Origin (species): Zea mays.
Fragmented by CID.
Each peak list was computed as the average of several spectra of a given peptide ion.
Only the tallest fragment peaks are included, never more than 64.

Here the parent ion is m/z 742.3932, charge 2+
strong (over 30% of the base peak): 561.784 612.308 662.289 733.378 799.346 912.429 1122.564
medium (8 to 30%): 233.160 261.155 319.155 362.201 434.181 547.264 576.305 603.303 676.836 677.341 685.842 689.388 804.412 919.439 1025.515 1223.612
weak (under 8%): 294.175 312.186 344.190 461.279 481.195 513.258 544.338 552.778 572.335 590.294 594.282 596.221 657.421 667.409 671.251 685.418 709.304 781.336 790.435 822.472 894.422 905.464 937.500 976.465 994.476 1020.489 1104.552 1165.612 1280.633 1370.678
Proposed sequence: IFTPLLHDIDDGK - confident
Formula: C68H106N16O21; Theoretical neutral mass: 1482.7718 Da; Matched intensity: 91%; Residues whose order the peaks leave open: G12-K13
Identified fragments: y3 at 319.155, y4 at 434.181, y5 at 547.264, y6 at 662.289, y7 at 799.346, y8 at 912.429, y9 at 1025.515, y9++ at 513.258, y10 at 1122.564, y10++ at 561.784, y11 at 1223.612, y11++ at 612.308, y12 at 1370.678, y12++ at 685.842, b2 at 261.155, b3 at 362.201, b5 at 572.335, b6 at 685.418, b7 at 822.472, b8 at 937.500, b10 at 1165.612, b11 at 1280.633, y7-H2O at 781.336, y8-H2O at 894.422, y10-H2O at 1104.552, y10-H2O++ at 552.778, y11-H2O++ at 603.303, y12-H2O++ at 676.836, b3-H2O at 344.190, b6-H2O at 667.409, a2 at 233.160, a5 at 544.338, a6 at 657.421, p-H2O++ at 733.378, internal-TPL-H2O at 294.175, internal-TPL at 312.186, internal-PLLH at 461.279, internal-HDID at 481.195, internal-PLLHD at 576.305, internal-PLLHDI at 689.388, y12-H2O++ isotope at 677.341